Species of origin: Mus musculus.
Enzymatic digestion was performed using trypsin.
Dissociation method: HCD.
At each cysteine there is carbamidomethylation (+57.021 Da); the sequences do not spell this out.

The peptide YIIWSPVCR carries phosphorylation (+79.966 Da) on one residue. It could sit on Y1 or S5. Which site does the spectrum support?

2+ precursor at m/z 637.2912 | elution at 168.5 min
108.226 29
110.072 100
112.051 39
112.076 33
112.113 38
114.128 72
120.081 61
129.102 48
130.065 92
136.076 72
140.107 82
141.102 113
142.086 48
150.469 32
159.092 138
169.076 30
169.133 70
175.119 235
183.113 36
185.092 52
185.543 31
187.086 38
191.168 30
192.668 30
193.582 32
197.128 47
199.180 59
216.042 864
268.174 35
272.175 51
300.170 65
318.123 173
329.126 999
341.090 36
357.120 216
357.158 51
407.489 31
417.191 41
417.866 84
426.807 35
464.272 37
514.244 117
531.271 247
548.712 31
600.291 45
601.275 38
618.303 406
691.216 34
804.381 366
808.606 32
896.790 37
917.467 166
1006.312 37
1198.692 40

The site that agrees with b2 at 357.120, y5 at 618.303 and y6 at 804.381 is Y1 and not S5. Y(ph)IIWSPVCR, with Y1 as the site.

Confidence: highly likely, 95%
Assigned peaks:
136.076 imm. Y
159.092 imm. W
169.133 internal PV-CO
175.119 y1
185.092 internal SP
197.128 internal PV
216.042 a1
272.175 internal IW-CO
300.170 internal IW
318.123 y2-NH3
329.126 a2
357.120 b2
357.158 internal PVC
417.191 y3-NH3
514.244 y4-NH3
531.271 y4
600.291 y5-H2O
601.275 y5-NH3
618.303 y5
804.381 y6
917.467 y7